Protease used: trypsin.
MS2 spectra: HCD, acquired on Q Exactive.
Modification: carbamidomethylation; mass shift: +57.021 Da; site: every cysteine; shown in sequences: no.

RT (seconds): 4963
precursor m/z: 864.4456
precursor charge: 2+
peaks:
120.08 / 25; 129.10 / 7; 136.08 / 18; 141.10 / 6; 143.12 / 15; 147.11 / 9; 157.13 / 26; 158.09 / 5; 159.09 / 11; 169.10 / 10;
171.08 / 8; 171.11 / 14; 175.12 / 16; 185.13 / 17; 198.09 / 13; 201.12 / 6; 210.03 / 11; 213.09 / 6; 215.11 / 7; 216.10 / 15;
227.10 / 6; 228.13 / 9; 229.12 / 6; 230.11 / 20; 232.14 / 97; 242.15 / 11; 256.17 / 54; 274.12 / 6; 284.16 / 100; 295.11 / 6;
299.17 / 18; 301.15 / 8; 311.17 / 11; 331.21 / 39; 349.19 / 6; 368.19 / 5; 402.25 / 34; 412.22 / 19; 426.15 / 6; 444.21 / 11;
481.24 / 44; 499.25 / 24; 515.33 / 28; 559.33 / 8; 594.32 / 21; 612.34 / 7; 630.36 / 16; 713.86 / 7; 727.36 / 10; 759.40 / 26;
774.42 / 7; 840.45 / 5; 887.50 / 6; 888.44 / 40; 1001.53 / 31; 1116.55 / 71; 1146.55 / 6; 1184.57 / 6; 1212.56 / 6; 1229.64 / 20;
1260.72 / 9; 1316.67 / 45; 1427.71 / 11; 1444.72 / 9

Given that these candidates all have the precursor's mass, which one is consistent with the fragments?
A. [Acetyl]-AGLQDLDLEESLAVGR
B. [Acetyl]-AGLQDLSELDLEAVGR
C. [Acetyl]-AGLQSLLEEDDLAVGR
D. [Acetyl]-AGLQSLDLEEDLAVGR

D, that is, [Acetyl]-AGLQSLDLEEDLAVGR. Matches among the b and y ions: 10 for A, 12 for B, 15 for C and 20 for D.

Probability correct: 99%
Annotation: 143.12 int GL-CO; 157.13 int LA-CO; 158.09 y_1-NH3; 171.08 b_2; 171.11 int GL; 175.12 y_1; 185.13 int LA; 198.09 int QS-H2O; 201.12 int SL; 215.11 y_2-NH3; 216.10 int QS; 228.13 int AVG; 229.12 int LD; 232.14 y_2; 242.15 int LQ; 256.17 a_3; 284.16 b_3; 299.17 int GLQ; 331.21 y_3; 402.25 y_4; 412.22 b_4; 444.21 int QSLD; 481.24 b_5-H2O; 499.25 b_5; 515.33 y_5; 594.32 b_6-H2O; 612.34 b_6; 630.36 y_6; 713.86 y_13-H2O++; 727.36 b_7; 759.40 y_7; 840.45 b_8; 888.44 y_8; 1001.53 y_9; 1116.55 y_10; 1229.64 y_11; 1316.67 y_12; 1427.71 y_13-NH3; 1444.72 y_13